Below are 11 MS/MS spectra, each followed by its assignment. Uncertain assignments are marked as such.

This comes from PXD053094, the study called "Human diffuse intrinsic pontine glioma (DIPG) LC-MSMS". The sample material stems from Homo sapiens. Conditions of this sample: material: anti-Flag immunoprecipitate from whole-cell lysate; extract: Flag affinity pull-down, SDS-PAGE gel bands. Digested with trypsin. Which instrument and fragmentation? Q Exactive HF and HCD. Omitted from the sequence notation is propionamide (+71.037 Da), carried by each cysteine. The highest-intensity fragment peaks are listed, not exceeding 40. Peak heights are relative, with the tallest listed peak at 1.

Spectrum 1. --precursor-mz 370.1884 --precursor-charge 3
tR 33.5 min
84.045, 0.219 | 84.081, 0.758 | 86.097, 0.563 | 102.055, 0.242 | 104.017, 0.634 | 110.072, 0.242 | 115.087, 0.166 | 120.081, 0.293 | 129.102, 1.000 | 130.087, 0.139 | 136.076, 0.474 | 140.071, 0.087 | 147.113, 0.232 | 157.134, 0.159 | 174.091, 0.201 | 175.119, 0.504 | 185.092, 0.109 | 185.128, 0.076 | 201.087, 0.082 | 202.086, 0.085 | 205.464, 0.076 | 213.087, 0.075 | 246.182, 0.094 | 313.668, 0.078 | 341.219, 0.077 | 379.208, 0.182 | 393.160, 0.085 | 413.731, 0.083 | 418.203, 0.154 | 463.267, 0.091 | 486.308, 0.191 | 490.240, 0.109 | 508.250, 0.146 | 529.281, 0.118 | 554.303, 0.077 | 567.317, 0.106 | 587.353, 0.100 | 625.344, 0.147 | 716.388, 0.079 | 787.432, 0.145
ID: CFAETPNKK (fairly high)
Elemental formula: C48H77N13O15S
Source protein: 116 kDa U5 small nuclear ribonucleoprotein component (EFTUD2, Q15029)
Position in protein: 674-682
Fragment assignments:
84.045, 0.219 (Imm-E-H2O) | 84.081, 0.758 (Imm-K-NH3) | 86.097, 0.563 (none) | 102.055, 0.242 (Imm-E) | 104.017, 0.634 (none) | 110.072, 0.242 (none) | 115.087, 0.166 (none) | 120.081, 0.293 (Imm-F) | 129.102, 1.000 (y1-H2O+) | 130.087, 0.139 (y1-NH3+) | 136.076, 0.474 (none) | 140.071, 0.087 (none) | 147.113, 0.232 (y1+) | 157.134, 0.159 (none) | 174.091, 0.201 (none) | 175.119, 0.504 (none) | 185.092, 0.109 (none) | 185.128, 0.076 (none) | 201.087, 0.082 (none) | 202.086, 0.085 (none) | 205.464, 0.076 (none) | 213.087, 0.075 (none) | 246.182, 0.094 (none) | 313.668, 0.078 (none) | 341.219, 0.077 (none) | 379.208, 0.182 (none) | 393.160, 0.085 (b3+) | 413.731, 0.083 (none) | 418.203, 0.154 (none) | 463.267, 0.091 (none) | 486.308, 0.191 (y4+) | 490.240, 0.109 (none) | 508.250, 0.146 (none) | 529.281, 0.118 (none) | 554.303, 0.077 (none) | 567.317, 0.106 (none) | 587.353, 0.100 (y5+) | 625.344, 0.147 (none) | 716.388, 0.079 (y6+) | 787.432, 0.145 (y7+)

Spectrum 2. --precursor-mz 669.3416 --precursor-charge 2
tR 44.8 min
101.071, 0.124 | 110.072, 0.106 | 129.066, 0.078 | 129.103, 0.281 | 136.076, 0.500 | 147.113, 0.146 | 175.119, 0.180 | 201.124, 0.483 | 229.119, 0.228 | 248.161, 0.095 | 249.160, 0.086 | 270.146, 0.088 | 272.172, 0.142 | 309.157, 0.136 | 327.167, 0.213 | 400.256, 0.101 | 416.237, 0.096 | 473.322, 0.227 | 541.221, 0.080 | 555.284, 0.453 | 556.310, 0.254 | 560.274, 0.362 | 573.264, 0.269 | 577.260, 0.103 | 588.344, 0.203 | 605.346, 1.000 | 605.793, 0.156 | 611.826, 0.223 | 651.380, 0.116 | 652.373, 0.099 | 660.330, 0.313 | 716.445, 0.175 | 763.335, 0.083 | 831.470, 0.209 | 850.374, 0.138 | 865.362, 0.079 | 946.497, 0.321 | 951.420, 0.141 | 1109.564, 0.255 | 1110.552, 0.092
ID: DLYDDKDGLRK (high)
Elemental formula: C57H92N16O21
Source protein: Splicing factor 3A subunit 3 (SF3A3, Q12874)
Position in protein: 59-69
Fragment assignments:
101.071, 0.124 (none) | 110.072, 0.106 (none) | 129.066, 0.078 (none) | 129.103, 0.281 (y1-H2O+) | 136.076, 0.500 (Imm-Y) | 147.113, 0.146 (y1+) | 175.119, 0.180 (none) | 201.124, 0.483 (a2+) | 229.119, 0.228 (b2+) | 248.161, 0.095 (none) | 249.160, 0.086 (none) | 270.146, 0.088 (none) | 272.172, 0.142 (none) | 309.157, 0.136 (none) | 327.167, 0.213 (none) | 400.256, 0.101 (none) | 416.237, 0.096 (y7++) | 473.322, 0.227 (y4+) | 541.221, 0.080 (none) | 555.284, 0.453 (y9++) | 556.310, 0.254 (none) | 560.274, 0.362 (none) | 573.264, 0.269 (none) | 577.260, 0.103 (none) | 588.344, 0.203 (y5+) | 605.346, 1.000 (none) | 605.793, 0.156 (none) | 611.826, 0.223 (y10++) | 651.380, 0.116 (none) | 652.373, 0.099 (none) | 660.330, 0.313 (prec-H2O++) | 716.445, 0.175 (y6+) | 763.335, 0.083 (none) | 831.470, 0.209 (y7+) | 850.374, 0.138 (none) | 865.362, 0.079 (b7+) | 946.497, 0.321 (y8+) | 951.420, 0.141 (none) | 1109.564, 0.255 (y9+) | 1110.552, 0.092 (none)

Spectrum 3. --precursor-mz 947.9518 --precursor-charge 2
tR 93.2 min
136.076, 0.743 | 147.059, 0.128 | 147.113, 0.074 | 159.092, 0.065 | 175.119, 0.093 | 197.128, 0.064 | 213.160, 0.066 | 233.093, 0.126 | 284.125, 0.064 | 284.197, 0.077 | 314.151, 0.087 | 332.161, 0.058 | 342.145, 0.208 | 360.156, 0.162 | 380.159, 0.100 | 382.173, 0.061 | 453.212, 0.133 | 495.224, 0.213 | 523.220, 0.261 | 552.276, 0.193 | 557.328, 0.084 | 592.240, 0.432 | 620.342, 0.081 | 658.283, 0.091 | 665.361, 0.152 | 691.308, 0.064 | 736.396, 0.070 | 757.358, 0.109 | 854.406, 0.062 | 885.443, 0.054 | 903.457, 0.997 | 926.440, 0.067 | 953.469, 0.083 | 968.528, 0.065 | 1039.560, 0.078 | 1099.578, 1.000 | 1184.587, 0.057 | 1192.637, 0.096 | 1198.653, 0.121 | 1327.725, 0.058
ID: [-17.0265]-QTFYCVPVPGESTWVK (fairly high)
Elemental formula: C89H127N19O25S
Source protein: Mini-chromosome maintenance complex-binding protein (MCMBP, Q9BTE3)
Position in protein: 127-142
Fragment assignments:
136.076, 0.743 (Imm-Y) | 147.059, 0.128 (none) | 147.113, 0.074 (y1+) | 159.092, 0.065 (Imm-W) | 175.119, 0.093 (none) | 197.128, 0.064 (internal VP) | 213.160, 0.066 (none) | 233.093, 0.126 (none) | 284.125, 0.064 (internal PGE) | 284.197, 0.077 (none) | 314.151, 0.087 (none) | 332.161, 0.058 (a3+) | 342.145, 0.208 (b3-H2O+) | 360.156, 0.162 (b3+) | 380.159, 0.100 (none) | 382.173, 0.061 (none) | 453.212, 0.133 (none) | 495.224, 0.213 (a4+) | 523.220, 0.261 (b4+) | 552.276, 0.193 (none) | 557.328, 0.084 (none) | 592.240, 0.432 (none) | 620.342, 0.081 (y5+) | 658.283, 0.091 (internal PGESTW) | 665.361, 0.152 (none) | 691.308, 0.064 (none) | 736.396, 0.070 (none) | 757.358, 0.109 (none) | 854.406, 0.062 (none) | 885.443, 0.054 (y8-H2O+) | 903.457, 0.997 (y8+) | 926.440, 0.067 (none) | 953.469, 0.083 (none) | 968.528, 0.065 (none) | 1039.560, 0.078 (none) | 1099.578, 1.000 (y10+) | 1184.587, 0.057 (none) | 1192.637, 0.096 (none) | 1198.653, 0.121 (y11+) | 1327.725, 0.058 (none)

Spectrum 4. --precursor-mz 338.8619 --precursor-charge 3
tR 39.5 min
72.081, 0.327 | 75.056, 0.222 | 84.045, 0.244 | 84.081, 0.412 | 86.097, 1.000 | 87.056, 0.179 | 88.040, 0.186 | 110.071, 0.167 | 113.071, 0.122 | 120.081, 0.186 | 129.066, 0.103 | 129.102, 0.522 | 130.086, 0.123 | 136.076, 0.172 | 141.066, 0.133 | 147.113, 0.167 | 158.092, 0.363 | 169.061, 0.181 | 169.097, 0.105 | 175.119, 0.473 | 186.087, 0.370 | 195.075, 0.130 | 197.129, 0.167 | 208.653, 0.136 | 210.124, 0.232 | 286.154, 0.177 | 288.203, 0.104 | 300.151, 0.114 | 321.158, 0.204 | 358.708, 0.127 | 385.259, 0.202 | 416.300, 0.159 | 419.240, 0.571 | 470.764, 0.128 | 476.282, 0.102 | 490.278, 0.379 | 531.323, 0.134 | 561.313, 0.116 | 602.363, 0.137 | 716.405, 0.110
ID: NAAALSQALR (fairly high)
Elemental formula: C42H75N15O14
Source protein: Selenoprotein H (SELENOH, Q8IZQ5)
Position in protein: 50-59
Fragment assignments:
72.081, 0.327 (none) | 75.056, 0.222 (none) | 84.045, 0.244 (Imm-Q-NH3) | 84.081, 0.412 (none) | 86.097, 1.000 (Imm-L/I) | 87.056, 0.179 (a1+) | 88.040, 0.186 (none) | 110.071, 0.167 (none) | 113.071, 0.122 (none) | 120.081, 0.186 (none) | 129.066, 0.103 (none) | 129.102, 0.522 (none) | 130.086, 0.123 (none) | 136.076, 0.172 (none) | 141.066, 0.133 (none) | 147.113, 0.167 (none) | 158.092, 0.363 (a2+) | 169.061, 0.181 (b2-NH3+) | 169.097, 0.105 (none) | 175.119, 0.473 (y1+) | 186.087, 0.370 (b2+) | 195.075, 0.130 (none) | 197.129, 0.167 (none) | 208.653, 0.136 (none) | 210.124, 0.232 (none) | 286.154, 0.177 (none) | 288.203, 0.104 (y2+) | 300.151, 0.114 (none) | 321.158, 0.204 (none) | 358.708, 0.127 (none) | 385.259, 0.202 (none) | 416.300, 0.159 (none) | 419.240, 0.571 (none) | 470.764, 0.128 (none) | 476.282, 0.102 (none) | 490.278, 0.379 (none) | 531.323, 0.134 (none) | 561.313, 0.116 (none) | 602.363, 0.137 (none) | 716.405, 0.110 (none)

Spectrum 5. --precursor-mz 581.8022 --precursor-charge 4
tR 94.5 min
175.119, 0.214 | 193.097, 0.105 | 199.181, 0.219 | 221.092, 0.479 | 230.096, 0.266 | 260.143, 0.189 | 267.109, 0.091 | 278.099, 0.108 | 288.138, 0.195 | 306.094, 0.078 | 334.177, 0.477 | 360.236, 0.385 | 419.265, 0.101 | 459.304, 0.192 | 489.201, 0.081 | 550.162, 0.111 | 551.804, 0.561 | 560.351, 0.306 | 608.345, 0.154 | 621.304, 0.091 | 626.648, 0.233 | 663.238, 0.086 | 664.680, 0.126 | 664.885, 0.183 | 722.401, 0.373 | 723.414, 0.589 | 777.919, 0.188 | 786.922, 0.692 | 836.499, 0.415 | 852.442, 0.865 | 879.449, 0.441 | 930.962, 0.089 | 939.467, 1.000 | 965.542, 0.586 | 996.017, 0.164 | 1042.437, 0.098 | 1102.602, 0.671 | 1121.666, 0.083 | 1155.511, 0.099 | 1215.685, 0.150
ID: YGIICMEDLIHEIYTVGKR (high)
Elemental formula: C104H166N26O30S2
Source protein: Large ribosomal subunit protein uL30 (RPL7, P18124)
Position in protein: 182-200
Fragment assignments:
175.119, 0.214 (y1+) | 193.097, 0.105 (a2+) | 199.181, 0.219 (none) | 221.092, 0.479 (b2+) | 230.096, 0.266 (none) | 260.143, 0.189 (internal IC-CO) | 267.109, 0.091 (internal HE) | 278.099, 0.108 (internal CM-CO) | 288.138, 0.195 (internal IC) | 306.094, 0.078 (internal CM) | 334.177, 0.477 (b3+) | 360.236, 0.385 (y3+) | 419.265, 0.101 (none) | 459.304, 0.192 (y4+) | 489.201, 0.081 (internal MEDL) | 550.162, 0.111 (internal CMED) | 551.804, 0.561 (y9++) | 560.351, 0.306 (y5+) | 608.345, 0.154 (y10++) | 621.304, 0.091 (b5+) | 626.648, 0.233 (y15+++) | 663.238, 0.086 (none) | 664.680, 0.126 (none) | 664.885, 0.183 (y11++) | 722.401, 0.373 (y12++) | 723.414, 0.589 (y6+) | 777.919, 0.188 (y13-H2O++) | 786.922, 0.692 (y13++) | 836.499, 0.415 (y7+) | 852.442, 0.865 (y14++) | 879.449, 0.441 (none) | 930.962, 0.089 (y15-NH3++) | 939.467, 1.000 (y15++) | 965.542, 0.586 (y8+) | 996.017, 0.164 (y16++) | 1042.437, 0.098 (none) | 1102.602, 0.671 (y9+) | 1121.666, 0.083 (none) | 1155.511, 0.099 (none) | 1215.685, 0.150 (y10+)

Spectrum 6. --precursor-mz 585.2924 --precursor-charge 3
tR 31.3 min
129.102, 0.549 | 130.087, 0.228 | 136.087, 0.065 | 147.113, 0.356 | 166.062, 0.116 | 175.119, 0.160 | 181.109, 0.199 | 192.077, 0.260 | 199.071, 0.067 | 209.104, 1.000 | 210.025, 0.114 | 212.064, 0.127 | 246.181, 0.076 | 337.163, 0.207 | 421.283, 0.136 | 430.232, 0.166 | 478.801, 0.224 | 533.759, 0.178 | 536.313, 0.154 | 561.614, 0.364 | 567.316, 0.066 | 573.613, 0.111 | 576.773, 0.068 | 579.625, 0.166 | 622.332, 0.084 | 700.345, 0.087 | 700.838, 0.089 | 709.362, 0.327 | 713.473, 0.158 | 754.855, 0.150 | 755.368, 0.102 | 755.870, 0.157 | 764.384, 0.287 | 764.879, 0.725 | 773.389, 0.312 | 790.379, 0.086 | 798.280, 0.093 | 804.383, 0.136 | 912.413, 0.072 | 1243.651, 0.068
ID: AHQCGDDDKTRPLVK (high)
Elemental formula: C72H120N24O25S
Source protein: Telomerase RNA component interacting RNase (TRIR, Q9BQ61)
Position in protein: 162-176
Fragment assignments:
129.102, 0.549 (y1-H2O+) | 130.087, 0.228 (y1-NH3+) | 136.087, 0.065 (none) | 147.113, 0.356 (y1+) | 166.062, 0.116 (none) | 175.119, 0.160 (none) | 181.109, 0.199 (a2+) | 192.077, 0.260 (none) | 199.071, 0.067 (none) | 209.104, 1.000 (b2+) | 210.025, 0.114 (none) | 212.064, 0.127 (none) | 246.181, 0.076 (y2+) | 337.163, 0.207 (b3+) | 421.283, 0.136 (y7++) | 430.232, 0.166 (none) | 478.801, 0.224 (y8++) | 533.759, 0.178 (none) | 536.313, 0.154 (y9++) | 561.614, 0.364 (y14+++) | 567.316, 0.066 (none) | 573.613, 0.111 (none) | 576.773, 0.068 (none) | 579.625, 0.166 (prec-NH3+++) | 622.332, 0.084 (y11++) | 700.345, 0.087 (y12-H2O++) | 700.838, 0.089 (y12-NH3++) | 709.362, 0.327 (y12++) | 713.473, 0.158 (y6+) | 754.855, 0.150 (b13++) | 755.368, 0.102 (none) | 755.870, 0.157 (none) | 764.384, 0.287 (y13-H2O++) | 764.879, 0.725 (y13-NH3++) | 773.389, 0.312 (y13++) | 790.379, 0.086 (none) | 798.280, 0.093 (b7+) | 804.383, 0.136 (b14++) | 912.413, 0.072 (none) | 1243.651, 0.068 (y11+)

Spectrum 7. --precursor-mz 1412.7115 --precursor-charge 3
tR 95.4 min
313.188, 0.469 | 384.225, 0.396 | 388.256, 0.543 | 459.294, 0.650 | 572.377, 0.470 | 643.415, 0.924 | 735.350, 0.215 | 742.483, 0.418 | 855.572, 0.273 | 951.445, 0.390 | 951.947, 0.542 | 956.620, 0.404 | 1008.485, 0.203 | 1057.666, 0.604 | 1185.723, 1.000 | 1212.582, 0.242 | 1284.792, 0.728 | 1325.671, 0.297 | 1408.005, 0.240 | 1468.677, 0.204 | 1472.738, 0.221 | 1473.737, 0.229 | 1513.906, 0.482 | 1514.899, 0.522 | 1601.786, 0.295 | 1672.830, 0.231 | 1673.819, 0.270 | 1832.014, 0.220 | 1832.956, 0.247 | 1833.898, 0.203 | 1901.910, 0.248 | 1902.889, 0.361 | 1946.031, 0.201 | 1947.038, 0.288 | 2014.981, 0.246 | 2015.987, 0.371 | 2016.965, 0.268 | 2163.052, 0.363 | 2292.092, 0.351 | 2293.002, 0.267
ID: AIQAYGMKPHDIFEANDLFENGNM[+15.9949]TQVQTTLVALAGLAK (high)
Elemental formula: C187H295N49O59S2
Source protein: Calponin-3 (CNN3, Q15417)
Position in protein: 92-130
Fragment assignments:
313.188, 0.469 (b3+) | 384.225, 0.396 (b4+) | 388.256, 0.543 (y4+) | 459.294, 0.650 (y5+) | 572.377, 0.470 (y6+) | 643.415, 0.924 (y7+) | 735.350, 0.215 (b7+) | 742.483, 0.418 (y8+) | 855.572, 0.273 (y9+) | 951.445, 0.390 (b17++) | 951.947, 0.542 (b17++ isotope) | 956.620, 0.404 (y10+) | 1008.485, 0.203 (none) | 1057.666, 0.604 (y11+) | 1185.723, 1.000 (y12+) | 1212.582, 0.242 (b11+) | 1284.792, 0.728 (y13+) | 1325.671, 0.297 (b12+) | 1408.005, 0.240 (none) | 1468.677, 0.204 (none) | 1472.738, 0.221 (b13+) | 1473.737, 0.229 (b13+ isotope) | 1513.906, 0.482 (y15+) | 1514.899, 0.522 (y15+ isotope) | 1601.786, 0.295 (b14+) | 1672.830, 0.231 (b15+) | 1673.819, 0.270 (none) | 1832.014, 0.220 (y18+) | 1832.956, 0.247 (none) | 1833.898, 0.203 (none) | 1901.910, 0.248 (b17+) | 1902.889, 0.361 (none) | 1946.031, 0.201 (y19+) | 1947.038, 0.288 (y19+ isotope) | 2014.981, 0.246 (b18+) | 2015.987, 0.371 (b18+ isotope) | 2016.965, 0.268 (none) | 2163.052, 0.363 (none) | 2292.092, 0.351 (none) | 2293.002, 0.267 (none)

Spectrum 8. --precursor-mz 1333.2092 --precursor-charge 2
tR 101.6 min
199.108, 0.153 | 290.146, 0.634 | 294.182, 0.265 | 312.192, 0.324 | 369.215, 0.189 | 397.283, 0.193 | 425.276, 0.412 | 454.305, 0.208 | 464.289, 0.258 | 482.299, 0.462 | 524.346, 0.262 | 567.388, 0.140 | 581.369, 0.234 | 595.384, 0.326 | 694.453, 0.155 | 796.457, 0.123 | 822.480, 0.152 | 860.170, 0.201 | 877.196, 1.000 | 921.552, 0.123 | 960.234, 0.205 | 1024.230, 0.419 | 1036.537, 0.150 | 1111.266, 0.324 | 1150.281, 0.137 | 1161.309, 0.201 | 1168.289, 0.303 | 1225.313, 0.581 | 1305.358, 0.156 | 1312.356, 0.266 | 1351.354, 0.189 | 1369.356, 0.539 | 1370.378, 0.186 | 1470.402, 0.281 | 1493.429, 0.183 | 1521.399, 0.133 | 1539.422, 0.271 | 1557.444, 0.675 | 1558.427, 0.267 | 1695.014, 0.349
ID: YYNWTTAAPLLLAMQAFQKPLPK (low); or KETKENILNALSLFENINYHFK (very low)
Fragment assignments, assuming the first:
199.108, 0.153 (none) | 290.146, 0.634 (none) | 294.182, 0.265 (none) | 312.192, 0.324 (none) | 369.215, 0.189 (none) | 397.283, 0.193 (none) | 425.276, 0.412 (none) | 454.305, 0.208 (y4+) | 464.289, 0.258 (none) | 482.299, 0.462 (none) | 524.346, 0.262 (none) | 567.388, 0.140 (none) | 581.369, 0.234 (none) | 595.384, 0.326 (none) | 694.453, 0.155 (none) | 796.457, 0.123 (none) | 822.480, 0.152 (none) | 860.170, 0.201 (none) | 877.196, 1.000 (none) | 921.552, 0.123 (none) | 960.234, 0.205 (none) | 1024.230, 0.419 (none) | 1036.537, 0.150 (none) | 1111.266, 0.324 (none) | 1150.281, 0.137 (none) | 1161.309, 0.201 (none) | 1168.289, 0.303 (none) | 1225.313, 0.581 (none) | 1305.358, 0.156 (none) | 1312.356, 0.266 (none) | 1351.354, 0.189 (none) | 1369.356, 0.539 (none) | 1370.378, 0.186 (none) | 1470.402, 0.281 (none) | 1493.429, 0.183 (none) | 1521.399, 0.133 (none) | 1539.422, 0.271 (none) | 1557.444, 0.675 (none) | 1558.427, 0.267 (none) | 1695.014, 0.349 (y15+)

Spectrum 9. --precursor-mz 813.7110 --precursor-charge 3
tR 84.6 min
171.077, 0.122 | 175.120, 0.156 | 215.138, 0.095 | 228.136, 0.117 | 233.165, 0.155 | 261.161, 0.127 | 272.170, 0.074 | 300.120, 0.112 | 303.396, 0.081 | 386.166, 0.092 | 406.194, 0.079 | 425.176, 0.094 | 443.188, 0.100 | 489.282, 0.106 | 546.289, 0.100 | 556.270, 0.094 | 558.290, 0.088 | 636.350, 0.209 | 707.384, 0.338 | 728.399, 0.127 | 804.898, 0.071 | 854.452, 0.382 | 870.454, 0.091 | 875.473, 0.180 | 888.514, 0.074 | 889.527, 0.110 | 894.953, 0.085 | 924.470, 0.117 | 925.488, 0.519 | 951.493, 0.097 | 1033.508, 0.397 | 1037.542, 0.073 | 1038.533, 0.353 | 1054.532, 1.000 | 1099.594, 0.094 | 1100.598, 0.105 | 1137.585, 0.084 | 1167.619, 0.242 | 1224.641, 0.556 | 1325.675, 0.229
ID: STEPDGSEAEGNQVYFAVYTFK (low)
Fragment assignments:
171.077, 0.122 (b2-H2O+) | 175.120, 0.156 (none) | 215.138, 0.095 (none) | 228.136, 0.117 (none) | 233.165, 0.155 (none) | 261.161, 0.127 (none) | 272.170, 0.074 (none) | 300.120, 0.112 (b3-H2O+) | 303.396, 0.081 (none) | 386.166, 0.092 (none) | 406.194, 0.079 (none) | 425.176, 0.094 (none) | 443.188, 0.100 (none) | 489.282, 0.106 (none) | 546.289, 0.100 (none) | 556.270, 0.094 (none) | 558.290, 0.088 (y4+) | 636.350, 0.209 (none) | 707.384, 0.338 (none) | 728.399, 0.127 (y6+) | 804.898, 0.071 (none) | 854.452, 0.382 (none) | 870.454, 0.091 (none) | 875.473, 0.180 (y7+) | 888.514, 0.074 (none) | 889.527, 0.110 (none) | 894.953, 0.085 (none) | 924.470, 0.117 (none) | 925.488, 0.519 (none) | 951.493, 0.097 (none) | 1033.508, 0.397 (none) | 1037.542, 0.073 (none) | 1038.533, 0.353 (y8+) | 1054.532, 1.000 (none) | 1099.594, 0.094 (none) | 1100.598, 0.105 (none) | 1137.585, 0.084 (y9+) | 1167.619, 0.242 (none) | 1224.641, 0.556 (none) | 1325.675, 0.229 (none)

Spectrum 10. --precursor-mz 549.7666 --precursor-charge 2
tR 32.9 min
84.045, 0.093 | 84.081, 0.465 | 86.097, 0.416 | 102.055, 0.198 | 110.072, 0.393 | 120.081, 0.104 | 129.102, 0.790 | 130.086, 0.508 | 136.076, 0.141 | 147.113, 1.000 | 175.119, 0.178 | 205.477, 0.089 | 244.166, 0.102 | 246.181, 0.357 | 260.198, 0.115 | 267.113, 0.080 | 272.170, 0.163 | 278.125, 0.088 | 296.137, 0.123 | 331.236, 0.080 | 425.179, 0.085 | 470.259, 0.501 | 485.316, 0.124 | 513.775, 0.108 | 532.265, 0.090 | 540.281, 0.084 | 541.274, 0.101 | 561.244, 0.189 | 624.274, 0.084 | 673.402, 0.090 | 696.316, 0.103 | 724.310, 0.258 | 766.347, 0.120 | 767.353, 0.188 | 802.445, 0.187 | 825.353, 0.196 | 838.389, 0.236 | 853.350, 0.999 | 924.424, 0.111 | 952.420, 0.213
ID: CRTEYEVK (high)
Elemental formula: C46H75N13O16S
Source protein: Polyadenylate-binding protein-interacting protein 1 (PAIP1, Q9H074)
Position in protein: 246-253
Fragment assignments:
84.045, 0.093 (Imm-E-H2O) | 84.081, 0.465 (Imm-K-NH3) | 86.097, 0.416 (none) | 102.055, 0.198 (Imm-E) | 110.072, 0.393 (none) | 120.081, 0.104 (none) | 129.102, 0.790 (y1-H2O+) | 130.086, 0.508 (y1-NH3+) | 136.076, 0.141 (Imm-Y) | 147.113, 1.000 (y1+) | 175.119, 0.178 (none) | 205.477, 0.089 (none) | 244.166, 0.102 (none) | 246.181, 0.357 (y2+) | 260.198, 0.115 (none) | 267.113, 0.080 (none) | 272.170, 0.163 (none) | 278.125, 0.088 (none) | 296.137, 0.123 (none) | 331.236, 0.080 (none) | 425.179, 0.085 (none) | 470.259, 0.501 (none) | 485.316, 0.124 (none) | 513.775, 0.108 (none) | 532.265, 0.090 (none) | 540.281, 0.084 (none) | 541.274, 0.101 (none) | 561.244, 0.189 (b4+) | 624.274, 0.084 (none) | 673.402, 0.090 (none) | 696.316, 0.103 (a5+) | 724.310, 0.258 (b5+) | 766.347, 0.120 (none) | 767.353, 0.188 (none) | 802.445, 0.187 (none) | 825.353, 0.196 (a6+) | 838.389, 0.236 (none) | 853.350, 0.999 (b6+) | 924.424, 0.111 (a7+) | 952.420, 0.213 (b7+)

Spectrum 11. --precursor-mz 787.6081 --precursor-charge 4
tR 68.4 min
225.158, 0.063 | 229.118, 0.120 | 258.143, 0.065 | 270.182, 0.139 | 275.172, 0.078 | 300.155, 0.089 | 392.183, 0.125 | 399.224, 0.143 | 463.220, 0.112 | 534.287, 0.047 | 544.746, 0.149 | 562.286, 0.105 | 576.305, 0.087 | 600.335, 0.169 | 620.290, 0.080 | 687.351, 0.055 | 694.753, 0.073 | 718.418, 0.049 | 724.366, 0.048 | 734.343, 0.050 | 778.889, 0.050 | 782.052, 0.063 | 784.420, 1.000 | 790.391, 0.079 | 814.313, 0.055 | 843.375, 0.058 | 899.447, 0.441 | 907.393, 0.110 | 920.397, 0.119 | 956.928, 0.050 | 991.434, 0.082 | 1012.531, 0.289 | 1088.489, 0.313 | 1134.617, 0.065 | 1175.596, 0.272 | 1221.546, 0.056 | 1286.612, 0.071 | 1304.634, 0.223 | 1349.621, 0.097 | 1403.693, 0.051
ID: EQHTEDTVKDCVDIEVFPAGENTEDQK (fairly high)
Elemental formula: C131H203N35O53S
Source protein: Leucine-rich repeat flightless-interacting protein 1 (LRRFIP1, Q32MZ4)
Position in protein: 324-350
Fragment assignments:
225.158, 0.063 (none) | 229.118, 0.120 (none) | 258.143, 0.065 (y2-NH3+) | 270.182, 0.139 (none) | 275.172, 0.078 (y2+) | 300.155, 0.089 (none) | 392.183, 0.125 (none) | 399.224, 0.143 (none) | 463.220, 0.112 (none) | 534.287, 0.047 (none) | 544.746, 0.149 (y10++) | 562.286, 0.105 (none) | 576.305, 0.087 (none) | 600.335, 0.169 (none) | 620.290, 0.080 (y5+) | 687.351, 0.055 (none) | 694.753, 0.073 (none) | 718.418, 0.049 (none) | 724.366, 0.048 (none) | 734.343, 0.050 (y6+) | 778.889, 0.050 (none) | 782.052, 0.063 (none) | 784.420, 1.000 (none) | 790.391, 0.079 (none) | 814.313, 0.055 (none) | 843.375, 0.058 (b22+++) | 899.447, 0.441 (none) | 907.393, 0.110 (b15++) | 920.397, 0.119 (y8+) | 956.928, 0.050 (b16++) | 991.434, 0.082 (y9+) | 1012.531, 0.289 (none) | 1088.489, 0.313 (y10+) | 1134.617, 0.065 (none) | 1175.596, 0.272 (none) | 1221.546, 0.056 (none) | 1286.612, 0.071 (none) | 1304.634, 0.223 (none) | 1349.621, 0.097 (none) | 1403.693, 0.051 (none)